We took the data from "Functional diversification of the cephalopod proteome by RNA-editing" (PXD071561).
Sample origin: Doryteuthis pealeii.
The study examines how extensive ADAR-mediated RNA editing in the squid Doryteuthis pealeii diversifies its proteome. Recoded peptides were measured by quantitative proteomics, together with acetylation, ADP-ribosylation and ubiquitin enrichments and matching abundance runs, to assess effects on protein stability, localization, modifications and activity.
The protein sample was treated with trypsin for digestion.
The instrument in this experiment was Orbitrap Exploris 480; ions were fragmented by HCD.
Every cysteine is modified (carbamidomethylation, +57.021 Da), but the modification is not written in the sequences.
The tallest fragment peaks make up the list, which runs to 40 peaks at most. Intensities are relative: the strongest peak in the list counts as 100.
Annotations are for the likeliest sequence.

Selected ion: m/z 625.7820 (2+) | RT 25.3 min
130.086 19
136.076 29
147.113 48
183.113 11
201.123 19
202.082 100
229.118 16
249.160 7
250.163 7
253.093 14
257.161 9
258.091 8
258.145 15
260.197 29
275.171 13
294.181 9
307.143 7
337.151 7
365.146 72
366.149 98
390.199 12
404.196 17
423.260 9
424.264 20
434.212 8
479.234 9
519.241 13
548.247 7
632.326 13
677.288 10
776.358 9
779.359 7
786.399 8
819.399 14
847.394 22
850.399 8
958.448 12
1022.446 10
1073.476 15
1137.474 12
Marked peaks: 147.113 [y1]; 275.171 [y2]; 390.199 [y3]; 519.241 [y4]; 632.326 [y5]; 779.359 [y6]; 850.399 [y7]; 1022.446 [y9]; 1137.474 [y10]; 229.118 [b2]; 130.086 [y1-NH3]; 257.161 [y2-H2O]; 786.399 [y7-CH4SO]; 958.448 [y9-CH4SO]; 1073.476 [y10-CH4SO]; 201.123 [a2]; 258.145 [a3]
Best hit: IDGN(deam)AM(ox)IQ(deam)DQK (95%)
Molecular formula: C50H83N13O22S; Theoretical neutral mass: 1249.5496 Da; Precursor error: -0.1 ppm; Explained intensity: 32%; Backbone bonds with an ion: 9 of 10; Observed mass: 1249.549 Da